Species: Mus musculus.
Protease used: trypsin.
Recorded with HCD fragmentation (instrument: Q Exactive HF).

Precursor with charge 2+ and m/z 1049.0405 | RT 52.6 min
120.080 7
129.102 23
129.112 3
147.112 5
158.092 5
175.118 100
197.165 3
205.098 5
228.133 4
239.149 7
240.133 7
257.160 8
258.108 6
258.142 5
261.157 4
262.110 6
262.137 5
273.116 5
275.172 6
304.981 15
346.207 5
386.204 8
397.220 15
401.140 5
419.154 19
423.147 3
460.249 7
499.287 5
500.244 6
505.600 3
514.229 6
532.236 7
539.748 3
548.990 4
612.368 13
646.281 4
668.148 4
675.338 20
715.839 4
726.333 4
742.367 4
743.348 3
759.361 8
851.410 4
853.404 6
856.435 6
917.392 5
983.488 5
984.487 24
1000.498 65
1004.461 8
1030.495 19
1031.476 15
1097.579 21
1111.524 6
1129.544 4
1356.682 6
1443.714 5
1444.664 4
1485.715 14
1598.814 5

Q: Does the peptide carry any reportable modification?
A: None to report.

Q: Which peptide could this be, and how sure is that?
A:
1) KQELIEDLQPDISQNAQK	99%

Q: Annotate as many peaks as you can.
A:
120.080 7 n/a
129.102 23 y1-H2O
129.112 3 n/a
147.112 5 y1
158.092 5 n/a
175.118 100 n/a
197.165 3 n/a
205.098 5 n/a
228.133 4 n/a
239.149 7 b2-H2O
240.133 7 b2-NH3
257.160 8 b2
258.108 6 n/a
258.142 5 y2-NH3
261.157 4 n/a
262.110 6 n/a
262.137 5 n/a
273.116 5 n/a
275.172 6 y2
304.981 15 n/a
346.207 5 y3
386.204 8 b3
397.220 15 n/a
401.140 5 n/a
419.154 19 n/a
423.147 3 n/a
460.249 7 y4
499.287 5 b4
500.244 6 n/a
505.600 3 n/a
514.229 6 n/a
532.236 7 n/a
539.748 3 n/a
548.990 4 n/a
612.368 13 b5
646.281 4 n/a
668.148 4 n/a
675.338 20 y6
715.839 4 n/a
726.333 4 n/a
742.367 4 n/a
743.348 3 y13²⁺
759.361 8 n/a
851.410 4 n/a
853.404 6 n/a
856.435 6 b7
917.392 5 n/a
983.488 5 y9-NH3
984.487 24 n/a
1000.498 65 y9
1004.461 8 n/a
1030.495 19 n/a
1031.476 15 n/a
1097.579 21 b9
1111.524 6 y10-NH3
1129.544 4 n/a
1356.682 6 y12
1443.714 5 n/a
1444.664 4 n/a
1485.715 14 y13
1598.814 5 y14

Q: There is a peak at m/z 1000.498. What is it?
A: The signal at m/z 1000.498 corresponds to y9, namely the last 9 residues (PDISQNAQK), charge 1+.

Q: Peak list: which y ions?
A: y1, y2, y3, y4, y6, y9, y12, y13 and y14.

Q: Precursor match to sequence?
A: That is an error of -4.1 ppm, since the calculated m/z is 1049.0448.